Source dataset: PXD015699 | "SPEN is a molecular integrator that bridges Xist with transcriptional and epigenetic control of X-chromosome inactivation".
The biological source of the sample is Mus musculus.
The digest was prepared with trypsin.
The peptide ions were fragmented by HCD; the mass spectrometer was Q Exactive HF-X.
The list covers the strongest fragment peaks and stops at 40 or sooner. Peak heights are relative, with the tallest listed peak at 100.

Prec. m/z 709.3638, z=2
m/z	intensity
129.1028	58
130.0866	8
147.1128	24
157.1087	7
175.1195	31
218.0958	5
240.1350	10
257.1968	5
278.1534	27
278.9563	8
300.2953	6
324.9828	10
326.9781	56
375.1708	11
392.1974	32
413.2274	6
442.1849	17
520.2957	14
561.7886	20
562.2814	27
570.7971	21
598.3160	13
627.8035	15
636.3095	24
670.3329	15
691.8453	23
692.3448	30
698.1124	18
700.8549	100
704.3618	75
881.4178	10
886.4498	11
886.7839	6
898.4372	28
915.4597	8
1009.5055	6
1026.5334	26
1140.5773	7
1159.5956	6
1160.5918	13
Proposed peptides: {"QQREQVEKNMK": "confident"}
Modified residues: none
Elemental formula: C57H100N20O20S
Calculated monoisotopic mass: 1416.7143 Da
Precursor mass error: -0.9 ppm
Explained intensity: 57%
Bonds covered: 6 of 10
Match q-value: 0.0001
Protein's organism: Mus musculus
Precursor neutral mass: 1416.713 Da
Order not shown by the fragments: Q1-R3, E4-Q5, V6-E7
Peak assignments: y1-18 129.1028, y1-17 130.0866, y1 147.1128, y2 278.1534, y3-17 375.1708, y3 392.1974, b3 413.2274, y4 520.2957, b9-18^2 561.7886, b9-17^2 562.2814, b9^2 570.7971, b10-17^2 627.8035, b10^2 636.3095, b5 670.3329, parent-17^2 700.8549, b7-17 881.4178, b7 898.4372, b8-17 1009.5055, b8 1026.5334, b9 1140.5773